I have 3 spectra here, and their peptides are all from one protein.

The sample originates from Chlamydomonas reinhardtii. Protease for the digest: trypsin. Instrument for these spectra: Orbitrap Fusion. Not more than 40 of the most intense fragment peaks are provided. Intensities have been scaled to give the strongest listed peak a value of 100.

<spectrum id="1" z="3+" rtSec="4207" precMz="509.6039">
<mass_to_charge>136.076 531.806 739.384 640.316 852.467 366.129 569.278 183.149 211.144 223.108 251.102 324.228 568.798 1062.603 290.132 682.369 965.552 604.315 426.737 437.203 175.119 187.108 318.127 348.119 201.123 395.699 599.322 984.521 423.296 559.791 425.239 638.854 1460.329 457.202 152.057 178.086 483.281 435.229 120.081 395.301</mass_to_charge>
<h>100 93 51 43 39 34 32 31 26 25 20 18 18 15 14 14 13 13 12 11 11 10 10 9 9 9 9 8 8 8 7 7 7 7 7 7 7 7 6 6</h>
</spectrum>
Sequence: YSDVPLIVAGHAER [firm]
Peak labels: 136.076 Imm-Y, 175.119 y1, 183.149 int PL-CO, 211.144 int PL, 223.108 a2, 251.102 b2, 324.228 int PLI, 348.119 b3-H2O, 366.129 b3, 423.296 int VPLI, 425.239 int DVPL, 426.737 y8^2+, 483.281 y9^2+, 531.806 y10^2+, 569.278 y5, 638.854 y12^2+, 640.316 y6, 682.369 y13^2+, 739.384 y7, 852.467 y8, 965.552 y9, 1062.603 y10

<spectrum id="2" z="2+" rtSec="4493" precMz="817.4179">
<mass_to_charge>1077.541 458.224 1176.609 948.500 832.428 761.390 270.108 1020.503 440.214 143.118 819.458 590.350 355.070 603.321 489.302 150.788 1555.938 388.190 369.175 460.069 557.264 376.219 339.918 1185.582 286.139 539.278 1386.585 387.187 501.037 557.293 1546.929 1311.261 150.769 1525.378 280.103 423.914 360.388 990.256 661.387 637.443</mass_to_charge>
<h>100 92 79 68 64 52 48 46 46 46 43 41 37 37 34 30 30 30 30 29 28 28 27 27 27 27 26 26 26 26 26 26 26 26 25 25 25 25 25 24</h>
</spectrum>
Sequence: AVDTAVEESAATIAASK [firm]
Peak labels: 143.118 a2, 286.139 b3, 369.175 b4-H2O, 376.219 y4, 387.187 b4, 440.214 b5-H2O, 458.224 b5, 489.302 y5, 539.278 y11^2+, 557.293 b6, 590.350 y6, 661.387 y7, 819.458 y9, 948.500 y10, 1077.541 y11, 1176.609 y12

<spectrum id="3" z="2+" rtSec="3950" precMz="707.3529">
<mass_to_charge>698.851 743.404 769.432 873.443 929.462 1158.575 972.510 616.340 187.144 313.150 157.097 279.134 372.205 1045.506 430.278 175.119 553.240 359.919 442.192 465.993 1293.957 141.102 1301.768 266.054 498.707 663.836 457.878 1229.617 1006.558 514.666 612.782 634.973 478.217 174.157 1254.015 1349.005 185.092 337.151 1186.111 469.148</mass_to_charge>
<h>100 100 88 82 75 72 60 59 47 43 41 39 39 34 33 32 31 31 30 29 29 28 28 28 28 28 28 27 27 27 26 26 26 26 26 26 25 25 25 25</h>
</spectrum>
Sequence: SPAGEVEQADAALR [firm]
Peak labels: 157.097 a2, 175.119 y1, 185.092 b2, 313.150 b4, 430.278 y4, 442.192 b5, 616.340 y6, 663.836 y13^2+, 873.443 y8, 972.510 y9, 1158.575 y11, 1229.617 y12

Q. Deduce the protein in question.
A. Uncharacterized protein (CHLRE_06g283850v5, A0A2K3DPZ5).

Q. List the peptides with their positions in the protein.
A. YSDVPLIVAGHAER (276-289), AVDTAVEESAATIAASK (539-555), SPAGEVEQADAALR (691-704).

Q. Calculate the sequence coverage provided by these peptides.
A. The peptides cover 45 of the 721 residues, i.e. 6%.